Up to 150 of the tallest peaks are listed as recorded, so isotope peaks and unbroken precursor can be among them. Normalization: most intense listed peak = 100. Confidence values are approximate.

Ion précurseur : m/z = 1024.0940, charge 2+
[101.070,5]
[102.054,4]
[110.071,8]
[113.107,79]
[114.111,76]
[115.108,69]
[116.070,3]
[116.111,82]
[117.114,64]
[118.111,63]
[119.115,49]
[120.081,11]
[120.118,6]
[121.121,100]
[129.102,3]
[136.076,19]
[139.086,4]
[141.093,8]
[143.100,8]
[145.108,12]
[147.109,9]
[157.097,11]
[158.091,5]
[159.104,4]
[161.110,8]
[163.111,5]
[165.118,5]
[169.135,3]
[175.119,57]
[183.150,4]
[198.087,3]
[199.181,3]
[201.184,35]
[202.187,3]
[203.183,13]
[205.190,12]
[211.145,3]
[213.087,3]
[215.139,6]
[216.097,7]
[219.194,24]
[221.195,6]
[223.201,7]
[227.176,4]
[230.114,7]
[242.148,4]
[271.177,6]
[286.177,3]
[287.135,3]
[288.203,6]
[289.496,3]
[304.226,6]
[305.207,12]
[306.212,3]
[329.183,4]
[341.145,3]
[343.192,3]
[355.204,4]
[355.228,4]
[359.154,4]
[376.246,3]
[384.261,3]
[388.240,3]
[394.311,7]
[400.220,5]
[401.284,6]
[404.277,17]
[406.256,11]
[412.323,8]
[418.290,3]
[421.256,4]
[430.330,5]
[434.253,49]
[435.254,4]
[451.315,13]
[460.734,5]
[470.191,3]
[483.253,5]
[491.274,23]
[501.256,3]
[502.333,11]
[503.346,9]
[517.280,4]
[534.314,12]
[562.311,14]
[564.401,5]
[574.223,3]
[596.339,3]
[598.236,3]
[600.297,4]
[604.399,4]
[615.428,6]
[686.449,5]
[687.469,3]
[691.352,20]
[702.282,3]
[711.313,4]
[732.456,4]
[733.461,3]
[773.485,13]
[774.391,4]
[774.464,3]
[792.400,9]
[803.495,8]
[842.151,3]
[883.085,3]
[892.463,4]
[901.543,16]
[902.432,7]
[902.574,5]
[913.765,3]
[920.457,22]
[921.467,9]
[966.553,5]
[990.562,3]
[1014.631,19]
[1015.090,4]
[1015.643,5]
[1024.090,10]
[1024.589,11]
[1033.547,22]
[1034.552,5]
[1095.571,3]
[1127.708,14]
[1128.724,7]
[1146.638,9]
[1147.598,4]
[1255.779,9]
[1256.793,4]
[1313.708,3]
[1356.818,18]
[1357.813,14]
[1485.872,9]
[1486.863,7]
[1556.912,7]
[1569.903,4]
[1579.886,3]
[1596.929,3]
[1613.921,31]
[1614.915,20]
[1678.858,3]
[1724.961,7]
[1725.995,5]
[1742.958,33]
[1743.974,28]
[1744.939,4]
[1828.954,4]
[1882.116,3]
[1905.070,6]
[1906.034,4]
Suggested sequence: [+304.2054]-EGAETQLIQSALTLLR
Est. probability: 99%
Modifications: an iTRAQ 8-plex tag on the N-terminus; Calculated mass: 2046.1628 Da; Error: +5.2 ppm; Intensity explained: 72%; Bonds covered: 15 of 15; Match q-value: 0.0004; Protein match: Uncharacterized protein (PHATRDRAFT_38174, B7G553); Taxon: Phaeodactylum tricornutum; Measured neutral mass: 2046.173 Da; Order taken from the database: none
Peaks accounted for:
- 101.070: imm Q
- 102.054: imm E
- 113.107: tag reporter
- 114.111: tag reporter
- 115.108: tag reporter
- 116.111: tag reporter
- 117.114: tag reporter
- 118.111: tag reporter
- 119.115: tag reporter
- 120.118: tag reporter
- 121.121: tag reporter
- 158.091: y1-NH3
- 175.119: y1
- 198.087: QS-H2O internal
- 199.181: LI-CO internal
- 215.139: LT internal
- 216.097: QS internal
- 227.176: LI internal
- 230.114: TQ internal
- 242.148: QL internal
- 271.177: y2-NH3
- 286.177: ALT internal
- 287.135: QSA internal
- 288.203: y2
- 329.183: IQS internal
- 341.145: ETQ-H2O internal
- 359.154: ETQ internal
- 384.261: y3-NH3
- 400.220: IQSA internal
- 401.284: y3
- 406.256: a1
- 434.253: b1
- 435.254: b1 isotope
- 491.274: b2
- 502.333: y4
- 534.314: a3
- 562.311: b3
- 615.428: y5
- 686.449: y6
- 691.352: b4
- 773.485: y7
- 774.391: b5-H2O
- 792.400: b5
- 892.463: a6
- 901.543: y8
- 902.432: b6-H2O
- 920.457: b6
- 921.467: b6 isotope
- 1014.631: y9
- 1015.090: prec-H2O^2
- 1015.643: y9 isotope
- 1024.090: prec^2
- 1024.589: prec^2 isotope
- 1033.547: b7
- 1034.552: b7 isotope
- 1127.708: y10
- 1146.638: b8
- 1255.779: y11
- 1256.793: y11 isotope
- 1356.818: y12
- 1357.813: y12 isotope
- 1485.872: y13
- 1486.863: y13 isotope
- 1556.912: y14
- 1613.921: y15
- 1614.915: y15 isotope
- 1742.958: b14-NH3
- 1743.974: b14-NH3 isotope

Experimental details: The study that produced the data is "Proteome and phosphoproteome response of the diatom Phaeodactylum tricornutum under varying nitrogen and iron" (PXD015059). organism=Phaeodactylum tricornutum. Experimental condition: material: cells. Digestion enzyme: trypsin. Instrument: LTQ Orbitrap Velos.